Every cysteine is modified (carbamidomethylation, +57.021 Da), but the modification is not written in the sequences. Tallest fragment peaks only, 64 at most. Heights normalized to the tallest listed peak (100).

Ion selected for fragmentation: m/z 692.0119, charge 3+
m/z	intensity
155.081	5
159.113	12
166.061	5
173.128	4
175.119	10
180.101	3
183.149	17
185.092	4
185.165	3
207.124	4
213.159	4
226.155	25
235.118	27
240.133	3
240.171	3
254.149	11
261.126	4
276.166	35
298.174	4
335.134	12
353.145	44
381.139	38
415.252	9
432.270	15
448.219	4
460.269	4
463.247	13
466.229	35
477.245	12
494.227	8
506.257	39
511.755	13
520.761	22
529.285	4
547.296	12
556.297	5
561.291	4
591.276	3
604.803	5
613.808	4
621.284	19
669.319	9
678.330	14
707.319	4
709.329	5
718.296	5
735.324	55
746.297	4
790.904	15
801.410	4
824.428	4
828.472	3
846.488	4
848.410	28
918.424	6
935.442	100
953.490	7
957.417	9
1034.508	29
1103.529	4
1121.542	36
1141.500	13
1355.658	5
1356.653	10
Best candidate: (pyro)-QDGPLPKPHSVSLNDTETR
Chance of being right: 99%
Chemical formula: C88H140N26O32 | Theoretical neutral mass: 2073.0127 Da | Explained intensity: 77% | Backbone bonds with an ion: 13 of 18 | Taxon: Mus musculus
Fragment matches:
175.119,y(1)
276.166,y(2)
506.257,y(4)
621.284,y(5)
735.324,y(6)
848.410,y(7)
935.442,y(8)
1034.508,y(9)
1121.542,y(10)
1355.658,y(12)
678.330,y(12)^2
790.904,y(14)^2
381.139,b(4)
494.227,b(5)
591.276,b(6)
953.490,b(9)
477.245,b(9)^2
520.761,b(10)^2
613.808,b(12)^2
718.296,y(6)-NH3
1103.529,y(10)-H2O
669.319,y(12)-H2O^2
511.755,b(10)-H2O^2
561.291,b(11)-H2O^2
604.803,b(12)-H2O^2
353.145,a(4)
466.229,a(5)
155.081,internal-GP
207.124,internal-PH-CO
226.155,internal-PK
235.118,internal-PH
460.269,internal-PKPH
547.296,internal-PKPHS

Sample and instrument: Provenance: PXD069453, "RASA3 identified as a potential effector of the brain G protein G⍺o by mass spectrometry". Derived from Mus musculus. Sample conditions: material: whole brain lysate immunoprecipitate; treatment: control IgG IP; extract: gel plug in-gel tryptic digest. The sample was digested using trypsin. Recorded with HCD fragmentation (instrument: Q Exactive Plus).